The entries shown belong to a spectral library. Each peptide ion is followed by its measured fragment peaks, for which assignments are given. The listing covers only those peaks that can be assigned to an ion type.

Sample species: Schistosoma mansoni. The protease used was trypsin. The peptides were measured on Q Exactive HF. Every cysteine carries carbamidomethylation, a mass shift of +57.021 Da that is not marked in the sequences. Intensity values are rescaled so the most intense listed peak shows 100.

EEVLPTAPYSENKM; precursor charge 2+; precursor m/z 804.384
231.10 13 a2
241.08 11 b2-H2O
252.13 8 PTA-H2O internal
259.09 73 b2
270.15 4 PTA internal
278.15 3 y2
340.15 22 b3-H2O
348.16 5 PYS internal
358.16 40 b3
392.20 2 y3
477.20 5 PYSE internal
591.24 6 y5-NH3
608.27 9 y5
719.33 18 PYSENK internal
851.36 7 y7-NH3
868.39 61 y7
939.42 22 y8
1040.47 6 y9
1119.51 8 y10-H2O
1120.50 9 y10-NH3
1137.52 100 y10
1250.61 4 y11
Conf.: 0.99

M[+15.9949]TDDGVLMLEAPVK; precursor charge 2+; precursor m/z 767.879
129.10 18 y1-H2O
130.09 13 y1-NH3
147.11 29 y1
249.09 17 b2
343.23 82 y3
414.27 47 y4
543.31 20 y5
656.40 31 y6
787.44 63 y7
900.52 100 y8
999.58 13 y9
1056.61 27 y10
1171.63 14 y11
1286.67 28 y12
Conf.: 0.99

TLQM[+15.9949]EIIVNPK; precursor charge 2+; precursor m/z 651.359
101.07 39 imm. Q
129.10 22 y1-H2O
147.11 22 y1
187.14 100 a2
215.14 21 b2
226.15 12 y2-H2O
244.16 56 y2
341.18 10 y3-NH3
358.21 46 y3
457.28 32 y4
473.21 12 b4-NH3
535.29 8 y9-H2O(2+)
570.36 60 y5
683.45 19 y6
812.48 39 y7
895.52 25 y8-CH4SO
959.52 40 y8
1023.58 14 y9-CH4SO
1070.54 8 y9-NH3
Conf.: 0.99